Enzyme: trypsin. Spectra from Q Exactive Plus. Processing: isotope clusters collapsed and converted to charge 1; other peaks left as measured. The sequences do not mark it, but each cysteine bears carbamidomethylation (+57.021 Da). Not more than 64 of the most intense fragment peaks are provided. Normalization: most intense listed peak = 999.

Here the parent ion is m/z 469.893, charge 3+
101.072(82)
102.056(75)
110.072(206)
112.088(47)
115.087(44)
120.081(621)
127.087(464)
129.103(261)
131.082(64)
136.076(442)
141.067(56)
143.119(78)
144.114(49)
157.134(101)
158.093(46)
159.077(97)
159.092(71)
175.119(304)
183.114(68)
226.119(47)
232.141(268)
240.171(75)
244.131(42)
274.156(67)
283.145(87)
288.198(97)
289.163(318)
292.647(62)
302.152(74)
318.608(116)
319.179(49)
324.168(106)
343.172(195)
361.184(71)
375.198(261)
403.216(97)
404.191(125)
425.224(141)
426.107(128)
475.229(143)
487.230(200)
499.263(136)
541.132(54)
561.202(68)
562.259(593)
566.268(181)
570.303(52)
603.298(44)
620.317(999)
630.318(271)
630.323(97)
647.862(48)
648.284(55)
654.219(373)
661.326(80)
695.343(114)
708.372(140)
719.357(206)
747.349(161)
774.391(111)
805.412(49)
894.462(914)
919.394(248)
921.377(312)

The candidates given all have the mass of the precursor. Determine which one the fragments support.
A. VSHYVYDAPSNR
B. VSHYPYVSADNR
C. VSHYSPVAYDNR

Candidate B, VSHYPYVSADNR. Matched b and y ions per candidate: 4 for A, 10 for B and 5 for C.

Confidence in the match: high, 99%
Ion assignments:
110.072 immonium H
112.088 immonium R-NH3
136.076 immonium Y
158.093 y1-NH3
175.119 y1
289.163 y2
292.647 b5²⁺
324.168 b3
404.191 y3
475.229 y4
487.230 b4
562.259 y5
566.268 b5-H2O
661.326 y6
719.357 a6
747.349 b6